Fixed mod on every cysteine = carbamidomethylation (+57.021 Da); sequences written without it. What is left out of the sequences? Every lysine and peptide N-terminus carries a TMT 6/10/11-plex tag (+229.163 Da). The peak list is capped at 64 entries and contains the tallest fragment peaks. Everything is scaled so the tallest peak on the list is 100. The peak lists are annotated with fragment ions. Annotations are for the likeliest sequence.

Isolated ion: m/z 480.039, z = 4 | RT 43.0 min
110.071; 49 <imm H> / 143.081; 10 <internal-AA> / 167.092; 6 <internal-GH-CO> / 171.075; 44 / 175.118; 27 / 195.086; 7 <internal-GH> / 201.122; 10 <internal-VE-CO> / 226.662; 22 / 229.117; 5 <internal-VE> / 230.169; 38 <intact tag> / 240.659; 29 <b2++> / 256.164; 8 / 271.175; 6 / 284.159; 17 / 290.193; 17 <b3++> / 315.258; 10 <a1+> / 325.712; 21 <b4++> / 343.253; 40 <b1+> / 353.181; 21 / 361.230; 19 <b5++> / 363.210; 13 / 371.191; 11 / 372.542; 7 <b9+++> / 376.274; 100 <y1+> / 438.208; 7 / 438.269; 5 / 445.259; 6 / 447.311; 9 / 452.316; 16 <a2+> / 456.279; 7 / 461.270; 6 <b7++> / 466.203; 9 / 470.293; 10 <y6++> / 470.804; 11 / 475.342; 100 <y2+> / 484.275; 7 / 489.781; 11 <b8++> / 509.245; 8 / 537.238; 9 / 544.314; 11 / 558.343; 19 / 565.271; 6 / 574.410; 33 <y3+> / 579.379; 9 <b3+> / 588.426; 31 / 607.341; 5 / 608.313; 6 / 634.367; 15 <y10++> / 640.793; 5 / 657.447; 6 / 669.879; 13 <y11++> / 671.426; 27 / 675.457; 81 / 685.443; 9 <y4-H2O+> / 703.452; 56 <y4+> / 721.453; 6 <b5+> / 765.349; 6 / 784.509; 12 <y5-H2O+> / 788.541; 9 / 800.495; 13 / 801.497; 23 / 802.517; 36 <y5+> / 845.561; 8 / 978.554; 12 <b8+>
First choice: LHVAAAEGHVEVVK 0.99
Mods: only the fixed ones
Chemical formula: C81[13C]8H147N21[15N]2O23
Intensity explained: 58%
Bonds covered: 12 of 13
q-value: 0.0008
Taxon: Felis catus
Peptide ends: one end was not made by the enzyme
Order not fixed by the main ion series: A6-E7

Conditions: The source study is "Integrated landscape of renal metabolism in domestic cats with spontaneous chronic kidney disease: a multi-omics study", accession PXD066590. Organism: Felis catus. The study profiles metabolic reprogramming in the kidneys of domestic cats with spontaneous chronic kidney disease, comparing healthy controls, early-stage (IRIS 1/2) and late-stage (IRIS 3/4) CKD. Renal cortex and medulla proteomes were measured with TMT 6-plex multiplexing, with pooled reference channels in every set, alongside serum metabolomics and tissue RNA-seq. Protease: trypsin. For these measurements the instrument was Orbitrap Fusion Lumos.